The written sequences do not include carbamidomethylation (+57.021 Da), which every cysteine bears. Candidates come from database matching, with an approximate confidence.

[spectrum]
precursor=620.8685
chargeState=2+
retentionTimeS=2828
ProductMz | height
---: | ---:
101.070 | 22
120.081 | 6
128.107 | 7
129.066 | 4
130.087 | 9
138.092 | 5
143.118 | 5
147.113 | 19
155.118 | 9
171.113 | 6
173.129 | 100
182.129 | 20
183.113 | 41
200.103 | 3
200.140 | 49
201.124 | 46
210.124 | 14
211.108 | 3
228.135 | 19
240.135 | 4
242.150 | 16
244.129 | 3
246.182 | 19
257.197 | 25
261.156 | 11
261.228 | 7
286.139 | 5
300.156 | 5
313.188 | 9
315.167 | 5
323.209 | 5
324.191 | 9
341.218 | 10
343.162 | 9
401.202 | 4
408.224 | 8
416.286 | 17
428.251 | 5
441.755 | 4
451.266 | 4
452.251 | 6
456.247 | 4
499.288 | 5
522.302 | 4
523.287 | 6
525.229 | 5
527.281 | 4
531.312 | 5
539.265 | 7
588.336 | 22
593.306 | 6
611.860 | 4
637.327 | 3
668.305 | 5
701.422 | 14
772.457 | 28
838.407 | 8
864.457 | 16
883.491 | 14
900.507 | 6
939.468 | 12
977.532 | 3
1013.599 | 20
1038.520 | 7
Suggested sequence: QVLQALGDGIVK (high)
PTMs: none | Precursor mass error: +3.0 ppm | Matched intensity: 51% | Bond coverage: 9 of 11 | Source protein: RND family efflux transporter MFP subunit (TPE_0413, S6A7Y8) | Residues: 76-87 | Observed mass: 1239.722 Da | Order not fixed by the main ion series: Q1-V2, G9-I10
What each peak is: 200.140 [a2] | 772.457 [y8] | 101.070 [a1] | 588.336 [y6] | 1013.599 [y10] | 246.182 [y2] | 147.113 [y1] | 228.135 [b2] | 416.286 [y4] | 242.150 [LQ internal] | 864.457 [b9-H2O] | 701.422 [y7] | 210.124 [b2-H2O] | 883.491 [y9-NH3] | 341.218 [b3] | 130.087 [y1-NH3] | 324.191 [b3-NH3] | 343.162 [LGDG internal] | 313.188 [LQA internal] | 171.113 [LG internal] | 523.287 [b5-NH3] | 452.251 [b4-NH3] | 323.209 [b3-H2O] | 143.118 [LG-CO internal] | 286.139 [LGD internal] | 531.312 [y5] | 451.266 [b4-H2O] | 611.860 [precursor-H2O 2+] | 522.302 [b5-H2O] | 441.755 [y9-H2O 2+] | 200.103 [QA internal] | 211.108 [b2-NH3]

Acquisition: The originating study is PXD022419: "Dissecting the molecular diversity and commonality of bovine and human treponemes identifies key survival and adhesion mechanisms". Experimental condition: organism: Treponema pedis; material: cell pellet. Protease: trypsin. Run on Q Exactive.